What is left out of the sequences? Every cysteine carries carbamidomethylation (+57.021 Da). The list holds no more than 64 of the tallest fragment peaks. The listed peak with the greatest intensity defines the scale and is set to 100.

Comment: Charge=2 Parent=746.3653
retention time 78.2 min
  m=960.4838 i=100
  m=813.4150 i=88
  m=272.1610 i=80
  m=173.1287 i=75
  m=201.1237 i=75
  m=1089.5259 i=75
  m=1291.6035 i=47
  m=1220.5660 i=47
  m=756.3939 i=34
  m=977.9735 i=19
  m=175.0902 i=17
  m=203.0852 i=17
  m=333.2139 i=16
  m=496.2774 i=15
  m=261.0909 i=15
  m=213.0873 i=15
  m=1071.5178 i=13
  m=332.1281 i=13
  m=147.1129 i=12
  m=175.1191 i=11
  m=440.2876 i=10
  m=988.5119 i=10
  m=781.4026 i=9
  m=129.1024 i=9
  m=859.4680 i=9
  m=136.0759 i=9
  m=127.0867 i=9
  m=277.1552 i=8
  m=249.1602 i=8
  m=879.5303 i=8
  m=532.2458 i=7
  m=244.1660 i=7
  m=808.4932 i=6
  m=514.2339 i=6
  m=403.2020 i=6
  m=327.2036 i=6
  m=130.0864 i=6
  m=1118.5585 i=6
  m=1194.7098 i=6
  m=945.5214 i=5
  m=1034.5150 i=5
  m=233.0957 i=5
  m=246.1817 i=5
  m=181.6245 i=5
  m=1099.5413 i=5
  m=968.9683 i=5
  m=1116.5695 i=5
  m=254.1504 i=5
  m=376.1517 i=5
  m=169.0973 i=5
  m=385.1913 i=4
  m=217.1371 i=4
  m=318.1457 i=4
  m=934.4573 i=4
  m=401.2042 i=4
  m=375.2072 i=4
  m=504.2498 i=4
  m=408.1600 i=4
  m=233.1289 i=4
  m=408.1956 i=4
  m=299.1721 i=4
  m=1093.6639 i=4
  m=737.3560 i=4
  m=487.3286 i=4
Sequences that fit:
1. SLAMEFGPYYSVK	almost certain
Formula: C70H102N14O20S
Bonds covered: 10 of 12
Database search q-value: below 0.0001
Measured neutral mass: 1490.716 Da
Order not shown by the fragments: S1-L2, P8-Y9
Ions assigned:
  147.1129 y1
  246.1817 y2
  333.2139 y3
  496.2774 y4
  756.3939 y6
  813.4150 y7
  960.4838 y8
  1089.5259 y9
  1220.5660 y10
  1291.6035 y11
  201.1237 b2
  272.1610 b3
  403.2020 b4
  532.2458 b5
  129.1024 y1-H2O
  130.0864 y1-NH3
  1071.5178 y9-H2O
  254.1504 b3-H2O
  385.1913 b4-H2O
  514.2339 b5-H2O
  173.1287 a2
  244.1660 a3
  375.2072 a4
  504.2498 a5
  737.3560 p-H2O^2
  175.0902 int(AM-CO)
  203.0852 int(AM)
  233.0957 int(ME-CO)
  261.0909 int(ME)
  318.1457 int(GPY)
  332.1281 int(AME)
  408.1600 int(MEF)
  136.0759 immonium Y
Probably co-isolated: NALTTLAGPLTPPVK, 2+, precursor 746.94. Ions: b3 299.1721, y4 440.2876, y8 808.4932, y9 879.5303, y11 1093.6639, y12 1194.7098

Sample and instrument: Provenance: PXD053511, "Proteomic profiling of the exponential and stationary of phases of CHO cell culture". The biological material was derived from Cricetulus griseus. Experimental condition: strain: CHO-K1GS (non-antibody producing); material: cell pellet; medium: CD FortiCHO with 4 mM L-glutamine; treatment: cycloheximide before harvest; dose: 100 µg/ml for 5 min; time: 96 h (exponential phase). Digestion protease: trypsin. Acquisition details: instrument Orbitrap Eclipse, fragmentation HCD.